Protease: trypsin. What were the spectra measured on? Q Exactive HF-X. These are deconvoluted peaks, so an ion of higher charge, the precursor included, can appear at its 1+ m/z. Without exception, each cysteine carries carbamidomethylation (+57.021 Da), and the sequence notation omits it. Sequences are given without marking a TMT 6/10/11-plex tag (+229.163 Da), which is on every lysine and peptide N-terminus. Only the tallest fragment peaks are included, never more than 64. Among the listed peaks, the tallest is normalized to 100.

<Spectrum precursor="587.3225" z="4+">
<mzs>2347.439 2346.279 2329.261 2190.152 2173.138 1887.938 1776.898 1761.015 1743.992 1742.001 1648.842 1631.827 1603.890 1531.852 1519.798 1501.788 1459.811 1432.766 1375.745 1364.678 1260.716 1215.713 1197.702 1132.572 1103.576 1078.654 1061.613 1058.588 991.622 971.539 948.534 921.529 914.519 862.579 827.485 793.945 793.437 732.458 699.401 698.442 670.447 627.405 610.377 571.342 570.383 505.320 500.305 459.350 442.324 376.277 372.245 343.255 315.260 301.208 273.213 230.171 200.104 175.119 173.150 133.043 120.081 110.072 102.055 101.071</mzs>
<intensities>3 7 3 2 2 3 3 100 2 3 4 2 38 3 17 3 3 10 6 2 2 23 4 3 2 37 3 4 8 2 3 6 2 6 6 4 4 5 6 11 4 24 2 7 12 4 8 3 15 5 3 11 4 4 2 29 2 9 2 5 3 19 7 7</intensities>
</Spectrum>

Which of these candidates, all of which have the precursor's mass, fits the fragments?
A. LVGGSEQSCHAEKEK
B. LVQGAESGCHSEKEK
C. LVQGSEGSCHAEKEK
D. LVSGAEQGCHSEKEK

(B)
A count of matched b and y ions gives 6 for A, 19 for B, 9 for C and 12 for D.

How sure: secure, 99%
Assignments: 101.071 [immonium Q] | 102.055 [immonium E] | 110.072 [immonium H] | 133.043 [immonium C(cam)] | 230.171 [intact tag] | 315.260 [a1] | 343.255 [b1] | 376.277 [y1] | 442.324 [b2] | 505.320 [y2] | 570.383 [b3] | 610.377 [b4-NH3] | 627.405 [b4] | 670.447 [a5] | 698.442 [b5] | 827.485 [b6] | 862.579 [y3] | 914.519 [b7] | 971.539 [b8] | 991.622 [y4] | 1078.654 [y5] | 1197.702 [y6-H2O] | 1215.713 [y6] | 1375.745 [y7] | 1432.766 [y8] | 1501.788 [y9-H2O] | 1519.798 [y9] | 1631.827 [y10-NH3] | 1648.842 [y10] | 1776.898 [y12] | 1887.938 [y13-NH3] | 2346.279 [p]